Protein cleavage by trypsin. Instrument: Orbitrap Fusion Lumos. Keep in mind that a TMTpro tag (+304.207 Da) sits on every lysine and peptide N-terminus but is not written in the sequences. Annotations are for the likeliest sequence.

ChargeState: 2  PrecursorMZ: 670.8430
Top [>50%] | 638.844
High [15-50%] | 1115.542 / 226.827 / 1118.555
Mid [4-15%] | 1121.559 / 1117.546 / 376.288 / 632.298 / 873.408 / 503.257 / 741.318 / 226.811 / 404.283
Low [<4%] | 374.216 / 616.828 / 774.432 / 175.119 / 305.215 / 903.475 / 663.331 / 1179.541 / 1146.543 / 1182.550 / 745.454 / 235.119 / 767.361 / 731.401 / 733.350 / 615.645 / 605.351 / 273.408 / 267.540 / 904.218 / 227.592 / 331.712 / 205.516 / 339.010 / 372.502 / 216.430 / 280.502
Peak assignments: {"y1": 175.12, "cleaved tag": 305.22, "y3": 374.22, "a1": 376.29, "b1": 404.28, "y4": 503.26, "y5": 632.30, "p-CH4SO++": 638.84, "y6": 733.35, "b5-CH4SO": 774.43, "y8-CH4SO": 873.41, "b6-CH4SO": 903.48}
Candidate sequences:
1. VGM[Oxidation]TEEQAR, probability 0.90
Chemical formula: C48[13C]7H94N14[15N]2O20S; Error: -0.9 ppm; Explained intensity: 52%; Cleavages seen: 6 of 8; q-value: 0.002; Precursor neutral mass: 1339.671 Da; Order taken from the database: G2-M3, Q7-A8